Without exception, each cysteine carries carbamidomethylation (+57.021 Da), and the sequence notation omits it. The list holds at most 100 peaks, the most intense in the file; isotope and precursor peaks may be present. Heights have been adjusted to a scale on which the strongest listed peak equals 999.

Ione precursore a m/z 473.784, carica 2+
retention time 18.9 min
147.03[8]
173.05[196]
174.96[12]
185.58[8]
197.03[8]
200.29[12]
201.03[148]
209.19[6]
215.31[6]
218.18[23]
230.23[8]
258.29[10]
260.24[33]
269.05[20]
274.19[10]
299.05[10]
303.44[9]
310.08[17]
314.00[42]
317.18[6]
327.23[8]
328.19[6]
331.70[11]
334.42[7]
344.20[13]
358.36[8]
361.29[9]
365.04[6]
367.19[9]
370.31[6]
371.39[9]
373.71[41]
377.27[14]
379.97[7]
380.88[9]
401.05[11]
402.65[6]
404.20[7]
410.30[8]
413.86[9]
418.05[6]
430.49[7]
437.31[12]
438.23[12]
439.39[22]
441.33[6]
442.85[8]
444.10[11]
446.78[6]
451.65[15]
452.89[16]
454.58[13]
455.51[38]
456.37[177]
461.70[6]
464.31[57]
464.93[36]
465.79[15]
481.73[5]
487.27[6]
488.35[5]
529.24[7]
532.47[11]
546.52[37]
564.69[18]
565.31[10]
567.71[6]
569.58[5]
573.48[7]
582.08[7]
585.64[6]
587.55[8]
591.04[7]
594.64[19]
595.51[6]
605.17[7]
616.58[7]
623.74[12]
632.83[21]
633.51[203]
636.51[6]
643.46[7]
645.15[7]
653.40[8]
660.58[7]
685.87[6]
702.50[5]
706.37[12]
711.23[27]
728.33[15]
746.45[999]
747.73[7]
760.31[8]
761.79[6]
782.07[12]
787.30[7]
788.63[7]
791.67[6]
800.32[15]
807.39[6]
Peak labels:
ion	m/z
y2 +AK	218.18
y5 +QSL	546.52
y6 +S	633.51
y7 +I	746.45
y7(2+)	373.71
b2 +TV	201.03
b7-H2O	711.23
a2	173.05
precursor-H2O(2+)	464.93
Peptide: TVISQSLAK
How sure: near certain, 99%
Elemental formula: C41H75N11O14 | Bond coverage: 4 of 8 | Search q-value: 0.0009 | Neutral mass: 945.553 Da

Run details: Sample details: organism: Thraustochytrium sp; strain: ATCC 26185; material: cells; treatment: NaCl 0 g/L. Proteolysis was carried out with trypsin. Fragmentation used: CID. Fragment tolerance: 0.5 m/z.